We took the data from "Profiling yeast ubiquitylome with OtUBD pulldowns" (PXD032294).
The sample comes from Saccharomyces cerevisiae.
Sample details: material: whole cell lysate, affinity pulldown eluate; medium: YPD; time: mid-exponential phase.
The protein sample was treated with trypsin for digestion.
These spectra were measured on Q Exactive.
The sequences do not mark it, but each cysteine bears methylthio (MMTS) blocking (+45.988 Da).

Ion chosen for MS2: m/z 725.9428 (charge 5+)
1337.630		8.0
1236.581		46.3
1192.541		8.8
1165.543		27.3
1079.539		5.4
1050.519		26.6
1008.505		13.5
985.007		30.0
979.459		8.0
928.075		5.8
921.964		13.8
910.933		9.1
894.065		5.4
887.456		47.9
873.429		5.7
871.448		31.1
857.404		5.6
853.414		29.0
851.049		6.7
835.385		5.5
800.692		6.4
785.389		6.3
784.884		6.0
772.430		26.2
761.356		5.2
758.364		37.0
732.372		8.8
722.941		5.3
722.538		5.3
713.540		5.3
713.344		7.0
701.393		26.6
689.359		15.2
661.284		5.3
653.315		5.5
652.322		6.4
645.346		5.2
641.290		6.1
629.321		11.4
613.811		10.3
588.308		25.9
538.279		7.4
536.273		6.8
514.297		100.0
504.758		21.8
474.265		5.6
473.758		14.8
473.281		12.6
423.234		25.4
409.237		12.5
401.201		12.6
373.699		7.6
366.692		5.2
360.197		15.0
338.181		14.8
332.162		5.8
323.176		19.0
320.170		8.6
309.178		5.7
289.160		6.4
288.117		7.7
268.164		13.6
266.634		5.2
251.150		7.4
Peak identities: y4 514.30, y5 +D 629.32, y6 +E 758.36, y7 +I 871.45, y8 +H 1008.51, y8++ 504.76, y9 +A 1079.54, y10++ +F 613.81, y13++ +LND 784.88, y14++ +H 853.41, y15++ +N(deam) 910.93, y16++ +H 979.46, y16+++ 653.32, y22+++ 851.05, y23+++ +E 894.07, b3 +SLH 338.18, b6 +KEH 732.37, b6++ 366.69, b7++ +L 423.23, b8++ +T 473.76, b9++ +E 538.28, b12++ +GGN 652.32, b14++ +M(ox)A 761.36, b21+++ 800.69, b3-H2O 320.17, b5-H2O++ 289.16, parent-NH3^5 722.54, internal-LH 251.15, internal-TEG 288.12, internal-LTEG 401.20, y13++ isotope 785.39
Leading candidate: SLHKEHLTEGGNM(ox)AFHN(deam)HLNDFAHIEDPLER
How sure: 0.90
Modifications: oxidation on M13 and deamidation on N17
Molecular formula: C157H233N47O51S
Share of listed intensity explained: 49%
Bond coverage: 18 of 30
Source protein: Inorganic phosphate transporter PHO84 (PHO84, P25297)
Residues: 15-45
Protein's organism: Saccharomyces cerevisiae
Measured neutral mass: 3624.678 Da
Residues whose order the peaks leave open: S1-H3, K4-H6, G10-N12, M13-A14, L19-D21, P28-R31